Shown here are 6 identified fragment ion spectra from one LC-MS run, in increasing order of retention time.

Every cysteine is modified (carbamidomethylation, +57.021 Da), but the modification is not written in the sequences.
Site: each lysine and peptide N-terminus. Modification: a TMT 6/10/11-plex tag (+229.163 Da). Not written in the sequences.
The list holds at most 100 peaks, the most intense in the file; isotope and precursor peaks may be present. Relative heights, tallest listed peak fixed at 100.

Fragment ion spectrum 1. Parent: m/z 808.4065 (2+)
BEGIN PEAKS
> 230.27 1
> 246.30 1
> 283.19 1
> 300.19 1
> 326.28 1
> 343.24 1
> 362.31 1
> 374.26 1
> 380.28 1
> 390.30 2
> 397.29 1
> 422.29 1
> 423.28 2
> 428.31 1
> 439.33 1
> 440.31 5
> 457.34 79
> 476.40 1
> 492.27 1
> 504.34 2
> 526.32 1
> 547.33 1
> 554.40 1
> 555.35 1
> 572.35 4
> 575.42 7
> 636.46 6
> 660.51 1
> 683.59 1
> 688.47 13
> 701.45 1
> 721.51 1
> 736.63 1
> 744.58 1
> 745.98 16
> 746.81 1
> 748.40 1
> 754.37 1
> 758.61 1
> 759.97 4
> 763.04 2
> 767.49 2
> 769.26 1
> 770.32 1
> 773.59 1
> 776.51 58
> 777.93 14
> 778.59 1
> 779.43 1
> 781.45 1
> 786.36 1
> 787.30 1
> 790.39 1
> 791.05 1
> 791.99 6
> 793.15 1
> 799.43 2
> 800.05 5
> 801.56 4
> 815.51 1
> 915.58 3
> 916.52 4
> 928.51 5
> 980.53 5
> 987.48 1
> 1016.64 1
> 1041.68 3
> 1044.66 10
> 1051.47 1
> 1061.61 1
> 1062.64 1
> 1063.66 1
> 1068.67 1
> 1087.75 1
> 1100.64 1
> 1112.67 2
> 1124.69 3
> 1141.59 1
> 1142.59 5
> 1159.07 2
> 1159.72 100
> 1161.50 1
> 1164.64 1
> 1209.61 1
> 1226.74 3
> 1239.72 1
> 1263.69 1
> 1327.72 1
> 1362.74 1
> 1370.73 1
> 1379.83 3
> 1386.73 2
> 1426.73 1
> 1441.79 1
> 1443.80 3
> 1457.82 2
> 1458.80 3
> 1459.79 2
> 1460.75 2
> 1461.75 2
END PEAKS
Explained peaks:
y4 457.34
y5 +D 572.35
y8 +INE 928.51
y9 +I 1041.68
y10 +A 1112.67
y11 +N 1226.74
b2 +CN 504.34
b3 +A 575.42
b4 +I 688.47
b5 +I 801.56
b6 +N 915.58
b7 +E 1044.66
b8 +D 1159.72
y4-17 440.31
b8-17 1142.59
Rank 1: CNAIINEDPNAR, probability 99%

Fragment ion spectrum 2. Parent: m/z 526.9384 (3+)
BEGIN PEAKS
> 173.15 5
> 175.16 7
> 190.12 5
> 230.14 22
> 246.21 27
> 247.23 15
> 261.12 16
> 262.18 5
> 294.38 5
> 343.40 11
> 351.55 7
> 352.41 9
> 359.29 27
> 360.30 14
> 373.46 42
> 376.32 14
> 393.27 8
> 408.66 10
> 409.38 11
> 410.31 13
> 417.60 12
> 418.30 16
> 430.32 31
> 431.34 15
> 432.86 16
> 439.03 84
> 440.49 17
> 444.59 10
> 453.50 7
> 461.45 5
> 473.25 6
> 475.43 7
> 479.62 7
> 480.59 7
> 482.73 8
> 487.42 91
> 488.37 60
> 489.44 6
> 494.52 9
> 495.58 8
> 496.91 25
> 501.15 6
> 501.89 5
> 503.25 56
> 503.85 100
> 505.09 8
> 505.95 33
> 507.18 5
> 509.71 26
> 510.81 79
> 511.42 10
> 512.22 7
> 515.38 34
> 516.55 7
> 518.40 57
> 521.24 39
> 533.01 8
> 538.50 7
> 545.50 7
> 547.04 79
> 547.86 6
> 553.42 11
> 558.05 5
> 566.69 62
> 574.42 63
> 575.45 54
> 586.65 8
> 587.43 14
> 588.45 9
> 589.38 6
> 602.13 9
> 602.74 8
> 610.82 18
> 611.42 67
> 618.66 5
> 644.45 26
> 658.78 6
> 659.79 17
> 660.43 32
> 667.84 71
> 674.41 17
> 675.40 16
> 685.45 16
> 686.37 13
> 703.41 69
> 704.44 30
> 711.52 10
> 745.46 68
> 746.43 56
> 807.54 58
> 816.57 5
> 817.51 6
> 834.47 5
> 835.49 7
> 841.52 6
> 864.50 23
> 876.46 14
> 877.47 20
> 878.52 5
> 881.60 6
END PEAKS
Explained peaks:
y1 +R 175.16
y2 +A 246.21
y3 +L 359.29
y4 +A 430.32
y5 +G 487.42
y6 +S 574.42
y7 +E 703.41
y7(2+) 352.41
y8 +M 834.47
y9(2+) +A 453.50
b3 +SVE 545.50
b4 +E 674.41
b5 +A 745.46
b6 +M 876.46
b6(2+) 439.03
b7(2+) +E 503.25
b8(2+) +S 547.04
b10(2+) +GA 610.82
precursor-18(3+) 521.24
y7 isotope 704.44
Rank 1: SVEEAMESGALAR, probability 99%

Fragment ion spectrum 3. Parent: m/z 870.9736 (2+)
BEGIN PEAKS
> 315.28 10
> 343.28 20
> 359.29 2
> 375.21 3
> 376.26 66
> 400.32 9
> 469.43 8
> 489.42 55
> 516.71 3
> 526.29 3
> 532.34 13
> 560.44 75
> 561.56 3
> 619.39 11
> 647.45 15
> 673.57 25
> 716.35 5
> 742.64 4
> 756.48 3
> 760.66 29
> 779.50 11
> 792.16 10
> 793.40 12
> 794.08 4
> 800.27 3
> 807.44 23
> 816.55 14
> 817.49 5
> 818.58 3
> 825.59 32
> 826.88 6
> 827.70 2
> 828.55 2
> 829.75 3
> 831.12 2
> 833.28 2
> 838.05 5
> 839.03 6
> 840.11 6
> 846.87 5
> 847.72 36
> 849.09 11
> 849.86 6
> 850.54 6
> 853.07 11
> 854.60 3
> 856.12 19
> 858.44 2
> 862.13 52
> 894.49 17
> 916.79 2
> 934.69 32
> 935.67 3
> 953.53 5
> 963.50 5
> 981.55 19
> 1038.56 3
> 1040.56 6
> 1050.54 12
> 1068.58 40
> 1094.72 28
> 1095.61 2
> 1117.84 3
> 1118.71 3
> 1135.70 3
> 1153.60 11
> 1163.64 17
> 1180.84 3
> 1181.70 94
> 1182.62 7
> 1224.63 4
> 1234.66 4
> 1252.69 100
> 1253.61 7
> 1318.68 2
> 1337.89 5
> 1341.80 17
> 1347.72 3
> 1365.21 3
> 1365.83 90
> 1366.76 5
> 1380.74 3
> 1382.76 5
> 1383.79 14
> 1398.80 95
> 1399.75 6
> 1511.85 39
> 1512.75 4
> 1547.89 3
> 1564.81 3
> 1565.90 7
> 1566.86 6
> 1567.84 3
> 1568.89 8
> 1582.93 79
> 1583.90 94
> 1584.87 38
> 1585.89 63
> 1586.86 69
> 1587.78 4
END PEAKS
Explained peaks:
y1 +K 376.26
y2 +L 489.42
y4 +LA 673.57
y5 +S 760.66
y6 +S 847.72
y7 +S 934.69
y8 +C 1094.72
y9 +S 1181.70
y10 +C 1341.80
y11 +G 1398.80
b1 +L 343.28
b2 +G 400.32
b4 +CS 647.45
b5 +C 807.44
b6 +S 894.49
b7 +S 981.55
b8 +S 1068.58
b10 +LA 1252.69
b11 +L 1365.83
y1-17 359.29
y5-18 742.64
y11-18 1380.74
b7-18 963.50
b8-18 1050.54
b9-18 1163.64
b10-18 1234.66
b11-18 1347.72
a1 315.28
a3 532.34
a4 619.39
a5 779.50
a7 953.53
a8 1040.56
b3 or y3 560.44
precursor-18(2+) 862.13
y7 isotope 935.67
y8 isotope 1095.61
y9 isotope 1182.62
b10 isotope 1253.61
b11 isotope 1366.76
y11 isotope 1399.75
Rank 1: LGCSCSSSLALK, probability 99%

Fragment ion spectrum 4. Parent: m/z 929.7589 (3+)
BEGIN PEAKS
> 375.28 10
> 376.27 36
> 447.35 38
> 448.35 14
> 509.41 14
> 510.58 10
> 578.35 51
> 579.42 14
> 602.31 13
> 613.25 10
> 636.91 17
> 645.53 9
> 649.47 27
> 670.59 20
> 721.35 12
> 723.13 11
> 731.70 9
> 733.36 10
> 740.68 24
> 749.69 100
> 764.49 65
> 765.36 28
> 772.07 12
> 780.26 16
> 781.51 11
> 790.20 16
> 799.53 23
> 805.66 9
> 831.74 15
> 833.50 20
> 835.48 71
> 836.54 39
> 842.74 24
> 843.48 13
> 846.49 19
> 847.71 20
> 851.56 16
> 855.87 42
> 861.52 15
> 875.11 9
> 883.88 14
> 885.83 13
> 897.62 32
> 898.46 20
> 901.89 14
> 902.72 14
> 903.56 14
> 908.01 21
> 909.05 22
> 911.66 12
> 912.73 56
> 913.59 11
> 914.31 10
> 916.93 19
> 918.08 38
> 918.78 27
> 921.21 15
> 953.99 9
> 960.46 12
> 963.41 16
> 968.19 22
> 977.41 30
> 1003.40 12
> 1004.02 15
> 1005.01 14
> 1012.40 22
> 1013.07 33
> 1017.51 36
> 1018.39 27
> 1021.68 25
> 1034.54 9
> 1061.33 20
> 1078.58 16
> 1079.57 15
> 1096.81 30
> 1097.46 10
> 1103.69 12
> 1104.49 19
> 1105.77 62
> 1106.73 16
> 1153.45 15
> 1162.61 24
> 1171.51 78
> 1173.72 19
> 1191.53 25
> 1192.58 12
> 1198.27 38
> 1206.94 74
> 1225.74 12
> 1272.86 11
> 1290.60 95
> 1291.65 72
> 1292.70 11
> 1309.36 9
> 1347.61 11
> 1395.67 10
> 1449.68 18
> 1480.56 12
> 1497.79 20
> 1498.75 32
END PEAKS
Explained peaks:
y1 +K 376.27
y2 +A 447.35
y3 +M 578.35
y4 +A 649.47
y5 +D 764.49
y6 +A 835.48
y7 +W 1021.68
y8 +G 1078.58
y9 +M(+15.99) 1225.74
y12 +GTN 1497.79
y12(2+) 749.69
y14(2+) +SV 842.74
b3 +ENE 602.31
b7 1017.51
b8 +S 1104.49
b9 +S 1191.53
b10 +V 1290.60
b11 +G 1347.61
b15(2+) 883.88
b17(2+) +WA 1012.40
b19(2+) +DA 1105.77
b21(2+) +MA 1206.94
y2 isotope 448.35
y3 isotope 579.42
y5 isotope 765.36
y6 isotope 836.54
b7 isotope 1018.39
b9 isotope 1192.58
b10 isotope 1291.65
Rank 1: ENENDGESSVGTNM(+15.99)GWADAMAK, probability 99%

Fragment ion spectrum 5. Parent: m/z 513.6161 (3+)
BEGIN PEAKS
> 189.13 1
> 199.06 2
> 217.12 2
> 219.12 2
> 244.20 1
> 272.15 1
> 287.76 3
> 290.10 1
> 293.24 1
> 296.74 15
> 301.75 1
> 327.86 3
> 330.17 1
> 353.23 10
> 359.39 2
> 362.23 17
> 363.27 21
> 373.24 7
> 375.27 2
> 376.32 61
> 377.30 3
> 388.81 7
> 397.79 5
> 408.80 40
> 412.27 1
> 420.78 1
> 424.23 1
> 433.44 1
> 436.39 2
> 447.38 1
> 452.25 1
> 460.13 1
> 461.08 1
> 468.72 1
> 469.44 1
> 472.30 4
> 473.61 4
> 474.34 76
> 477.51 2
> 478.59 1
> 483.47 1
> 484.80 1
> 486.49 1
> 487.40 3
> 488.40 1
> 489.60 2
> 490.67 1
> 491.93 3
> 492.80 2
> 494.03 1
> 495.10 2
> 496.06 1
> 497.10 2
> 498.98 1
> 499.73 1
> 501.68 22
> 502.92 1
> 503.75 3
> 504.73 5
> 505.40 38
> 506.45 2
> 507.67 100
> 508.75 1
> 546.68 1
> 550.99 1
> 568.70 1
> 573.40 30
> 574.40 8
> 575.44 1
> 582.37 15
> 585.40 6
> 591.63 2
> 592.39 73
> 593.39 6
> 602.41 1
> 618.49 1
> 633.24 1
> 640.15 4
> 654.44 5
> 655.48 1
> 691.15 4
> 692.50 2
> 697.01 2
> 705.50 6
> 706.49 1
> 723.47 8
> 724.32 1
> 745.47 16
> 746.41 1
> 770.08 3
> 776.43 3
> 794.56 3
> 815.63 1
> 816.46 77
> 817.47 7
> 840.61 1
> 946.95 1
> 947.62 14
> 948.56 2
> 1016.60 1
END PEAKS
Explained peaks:
y1 +K 376.32
y2 +E 505.40
y3 +S 592.39
y3(2+) 296.74
y4 +M 723.47
y4(2+) 362.23
y5 +A 794.56
y5(2+) 397.79
b2 +IE 472.30
b3 +L 585.40
b4 +C 745.47
b4(2+) 373.24
b5 +A 816.46
b5(2+) 408.80
b6 +M 947.62
b6(2+) 474.34
b8(2+) +SE 582.37
y2-18 487.40
y4-18(2+) 353.23
y5-18 776.43
y5-18(2+) 388.81
b8-18(2+) 573.40
precursor-18(3+) 507.67
y1 isotope 377.30
y2-18 isotope 488.40
y2 isotope 506.45
y3 isotope 593.39
y4 isotope 724.32
b4 isotope 746.41
b5 isotope 817.47
b6 isotope 948.56
Rank 1: IELCAMSEK, probability 99%

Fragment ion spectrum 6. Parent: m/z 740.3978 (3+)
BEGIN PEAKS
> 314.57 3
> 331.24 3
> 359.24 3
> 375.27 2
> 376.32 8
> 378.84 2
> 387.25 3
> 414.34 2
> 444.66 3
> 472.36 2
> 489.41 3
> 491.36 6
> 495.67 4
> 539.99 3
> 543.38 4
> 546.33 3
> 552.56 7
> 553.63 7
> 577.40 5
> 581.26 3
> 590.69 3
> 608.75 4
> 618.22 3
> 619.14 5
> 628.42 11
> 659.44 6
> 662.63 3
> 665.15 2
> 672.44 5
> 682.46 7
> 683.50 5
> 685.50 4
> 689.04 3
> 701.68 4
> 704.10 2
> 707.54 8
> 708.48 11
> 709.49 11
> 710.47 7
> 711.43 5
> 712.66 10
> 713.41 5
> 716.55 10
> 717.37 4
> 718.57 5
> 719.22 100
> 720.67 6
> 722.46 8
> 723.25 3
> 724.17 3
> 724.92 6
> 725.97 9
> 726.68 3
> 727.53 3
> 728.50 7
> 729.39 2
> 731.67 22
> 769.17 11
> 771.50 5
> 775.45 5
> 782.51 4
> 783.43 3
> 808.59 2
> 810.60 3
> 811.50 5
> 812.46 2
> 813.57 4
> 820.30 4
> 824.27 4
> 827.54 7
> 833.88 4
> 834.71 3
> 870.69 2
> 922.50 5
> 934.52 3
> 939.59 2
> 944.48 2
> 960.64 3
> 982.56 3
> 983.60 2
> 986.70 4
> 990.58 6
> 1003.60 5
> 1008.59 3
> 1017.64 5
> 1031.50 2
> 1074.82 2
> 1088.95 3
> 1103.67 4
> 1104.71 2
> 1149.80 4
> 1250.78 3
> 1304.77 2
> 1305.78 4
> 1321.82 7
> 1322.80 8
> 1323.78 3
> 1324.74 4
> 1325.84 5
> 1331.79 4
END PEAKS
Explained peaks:
y1 +K 376.32
y2 +D 491.36
y3 +H 628.42
y4 +M(+15.99) 775.45
y6 +DL 1003.60
b1 +E 359.24
b4 +TQA 659.44
b6 +PA 827.54
b7 +Y 990.58
b8 +L 1103.67
b10 +ID 1331.79
a1 331.24
b8 isotope 1104.71
Rank 1: ETQAPAYLIDLM(+15.99)HDK, probability 90%

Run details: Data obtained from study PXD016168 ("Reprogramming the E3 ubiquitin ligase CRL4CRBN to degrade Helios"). Organism(s): Homo sapiens. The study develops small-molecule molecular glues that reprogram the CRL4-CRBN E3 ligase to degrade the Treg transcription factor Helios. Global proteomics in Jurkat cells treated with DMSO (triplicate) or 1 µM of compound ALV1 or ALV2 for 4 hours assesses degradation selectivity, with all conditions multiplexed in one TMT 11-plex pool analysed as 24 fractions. The sample: run type: fraction series; strain: Jurkat; material: cells; health: T-cell acute lymphoblastic leukemia cell line; time: 4 hours; tmt channels: vehicle (DMSO) x3, ALV1 1 µM, ALV2 1 µM; fraction: 12. Proteins were subjected to digestion with trypsin. These are CID spectra acquired on Orbitrap Fusion Lumos. The fragment scans are low resolution (about ±0.5 m/z).